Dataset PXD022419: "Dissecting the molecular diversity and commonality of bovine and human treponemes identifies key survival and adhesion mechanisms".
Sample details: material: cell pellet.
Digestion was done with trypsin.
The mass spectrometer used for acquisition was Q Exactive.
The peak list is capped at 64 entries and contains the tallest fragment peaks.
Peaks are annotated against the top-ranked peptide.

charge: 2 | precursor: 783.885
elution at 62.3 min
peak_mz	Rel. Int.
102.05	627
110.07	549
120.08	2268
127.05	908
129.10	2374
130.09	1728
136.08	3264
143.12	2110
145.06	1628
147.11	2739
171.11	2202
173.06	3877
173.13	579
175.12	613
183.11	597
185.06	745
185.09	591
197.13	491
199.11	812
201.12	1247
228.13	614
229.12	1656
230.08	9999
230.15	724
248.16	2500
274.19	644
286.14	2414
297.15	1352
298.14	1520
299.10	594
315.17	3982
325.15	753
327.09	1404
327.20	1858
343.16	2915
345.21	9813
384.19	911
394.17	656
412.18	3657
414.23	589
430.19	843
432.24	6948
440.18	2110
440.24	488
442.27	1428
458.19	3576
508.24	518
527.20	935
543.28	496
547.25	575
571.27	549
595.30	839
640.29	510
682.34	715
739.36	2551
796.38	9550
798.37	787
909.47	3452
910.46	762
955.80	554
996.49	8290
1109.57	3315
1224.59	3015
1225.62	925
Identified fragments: {"b3": 230.08, "y3": 345.21, "y8": 796.38, "y10": 996.49, "y4": 432.24, "a4": 315.17, "b2": 173.06, "b5": 458.19, "y9": 909.47, "y11": 1109.57, "immonium Y": 136.08, "b4": 343.16, "y1": 147.11, "y7": 739.36, "y2": 248.16, "internal GLD": 286.14, "y1-H2O": 129.10, "internal GL": 171.11, "internal GL-CO": 143.12, "b5-H2O": 440.18, "y3-H2O": 327.20, "y1-NH3": 130.09, "internal LD": 229.12, "a2": 145.06, "internal LS": 201.12, "a5": 430.19, "y5": 595.30, "internal PT": 199.11, "b4-H2O": 325.15, "y2-H2O": 230.15, "y6": 682.34, "internal GGL": 228.13, "internal LS-H2O": 183.11, "internal SP": 185.09, "y4-H2O": 414.23, "internal LS-CO": 173.13, "b6": 571.27, "b7-H2O": 640.29, "a6": 543.28}
Interpretation: N[+0.9840]GGLDLSLGGSYSPTK
Assignment confidence: almost certain
Mods: deamidation on N1; Formula: C67H107N17O26; Theoretical neutral mass: 1565.7573 Da; Share of listed intensity explained: 80%; Cleavages seen: 14 of 15; Measured neutral mass: 1565.755 Da; Order not fixed by the main ion series: N1-G2